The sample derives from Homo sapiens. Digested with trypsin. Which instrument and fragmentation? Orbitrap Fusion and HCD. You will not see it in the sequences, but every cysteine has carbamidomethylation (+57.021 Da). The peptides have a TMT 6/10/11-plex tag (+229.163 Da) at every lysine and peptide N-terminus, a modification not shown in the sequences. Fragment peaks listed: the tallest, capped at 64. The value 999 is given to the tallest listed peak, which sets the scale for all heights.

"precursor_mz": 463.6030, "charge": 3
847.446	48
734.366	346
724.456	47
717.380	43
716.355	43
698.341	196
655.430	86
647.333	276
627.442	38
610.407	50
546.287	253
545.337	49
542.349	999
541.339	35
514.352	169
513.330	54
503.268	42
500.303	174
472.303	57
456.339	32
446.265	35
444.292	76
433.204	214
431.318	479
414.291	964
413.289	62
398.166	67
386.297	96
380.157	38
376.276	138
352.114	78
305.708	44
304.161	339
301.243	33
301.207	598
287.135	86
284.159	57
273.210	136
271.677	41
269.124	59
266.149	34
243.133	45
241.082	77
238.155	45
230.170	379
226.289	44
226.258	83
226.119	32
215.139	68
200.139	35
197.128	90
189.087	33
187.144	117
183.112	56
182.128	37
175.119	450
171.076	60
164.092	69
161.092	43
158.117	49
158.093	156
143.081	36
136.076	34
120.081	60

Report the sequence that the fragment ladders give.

With a charge of 3+, the precursor at m/z 463.6030 amounts to 1387.787 Da as a neutral molecule.

y ions in order from the C-terminus, measured from water plus a proton (19.018):
y1 175.119: +156.101 = R
y2 304.161: +129.042 = E
y3 433.204: +129.043 = E
y4 546.287: +113.083 = L/I
y5 647.333: +101.046 = T
y6 734.366: +87.033 = S
y7 847.446: +113.080 = L/I
Last y ion to MH+: 541.35 = a mass that would fit R + R, after taking off the terminal +229.16

The b ions, taken from the N-terminus, build up from a proton (1.007):
b1 301.207: +300.200 = A with the terminal +229.16
b2 414.291: +113.084 = L/I
b3 542.349: +128.058 = Q
b4 655.430: +113.081 = L/I

The peptide in the match is ALQISTLEER, at 1387.787 Da by calculation. The mass differences alone cannot distinguish L from I.

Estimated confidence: very strong
Explained peaks: y(1)-NH3+ 158.093, internal-ST-CO 161.092, internal-ST-H2O 171.076, y(1)+ 175.119, internal-TL-CO 187.144, internal-ST 189.087, internal-TL-H2O 197.128, internal-TL 215.139, whole tag 230.170, internal-LE 243.133, a(1)+ 273.210, y(2)-NH3+ 287.135, b(1)+ 301.207, y(2)+ 304.161, a(2)+ 386.297, b(2)+ 414.291, y(3)+ 433.204, a(3)+ 514.352, b(3)+ 542.349, y(4)+ 546.287, a(4)+ 627.442, y(5)+ 647.333, b(4)+ 655.430, y(6)-H2O+ 716.355, b(5)-H2O+ 724.456, y(6)+ 734.366, y(7)+ 847.446